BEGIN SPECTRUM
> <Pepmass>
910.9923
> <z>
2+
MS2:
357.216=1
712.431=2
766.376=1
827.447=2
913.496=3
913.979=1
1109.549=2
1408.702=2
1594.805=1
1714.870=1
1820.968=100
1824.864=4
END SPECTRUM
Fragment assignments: 1820.968 (precursor) | 827.447 (b(7)) | 1109.549 (y(8)) | 712.431 (b(6)) | 1594.805 (y(12))
Best hit: ILDKLEDYQQK[+86.0368]VDK, probability 0.35; alternatively anything else, probability 0.65
Observed mass: 1819.970 Da

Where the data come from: Organism: Mus musculus. The sample: material: kidney. Enzymatic digestion was performed using trypsin. Instrument | timsTOF Pro. Peaks come from MaxQuant's processed lists, in which most multiply charged fragments are given as 1+.